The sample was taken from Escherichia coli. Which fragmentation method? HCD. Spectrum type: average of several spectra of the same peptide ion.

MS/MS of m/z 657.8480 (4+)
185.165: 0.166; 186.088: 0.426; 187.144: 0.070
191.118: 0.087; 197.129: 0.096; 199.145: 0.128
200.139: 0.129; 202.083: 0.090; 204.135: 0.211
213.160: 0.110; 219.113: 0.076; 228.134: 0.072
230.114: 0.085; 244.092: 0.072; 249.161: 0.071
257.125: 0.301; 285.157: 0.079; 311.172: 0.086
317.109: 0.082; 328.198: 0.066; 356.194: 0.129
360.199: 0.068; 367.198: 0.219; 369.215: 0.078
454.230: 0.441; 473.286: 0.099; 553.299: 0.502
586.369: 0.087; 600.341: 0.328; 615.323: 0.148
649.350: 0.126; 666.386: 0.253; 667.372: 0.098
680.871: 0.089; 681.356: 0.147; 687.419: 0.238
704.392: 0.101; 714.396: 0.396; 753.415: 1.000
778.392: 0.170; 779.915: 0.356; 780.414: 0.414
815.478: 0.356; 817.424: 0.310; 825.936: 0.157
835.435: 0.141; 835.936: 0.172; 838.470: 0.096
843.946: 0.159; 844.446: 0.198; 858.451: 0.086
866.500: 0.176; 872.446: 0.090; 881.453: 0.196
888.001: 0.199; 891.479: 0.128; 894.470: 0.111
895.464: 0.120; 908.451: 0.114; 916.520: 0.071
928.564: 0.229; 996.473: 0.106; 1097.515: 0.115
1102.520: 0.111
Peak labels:
204.135  y2
367.198  y3
454.230  y4
553.299  y5
666.386  y6
753.415  y7
866.500  y8
186.088  b2
257.125  b3
356.194  b4
778.392  b7
891.479  b8
680.871  b13^2+
817.424  b16^2+
649.350  y6-NH3
328.198  a4
185.165  int IV-CO
213.160  int IV
285.157  int NAV
Shortlist:
  ANAVKMYLQGKGVSADQ[Deamidated]ISIVSYGK [90%]
  ANAVKMYLQ[Deamidated]GKGVSADQISIVSYGK [10%]
Backbone bonds with an ion: 14 of 24 | Order not shown by the fragments: A1-N2, K5-Y7, Q9-V13, S14-D16, G24-K25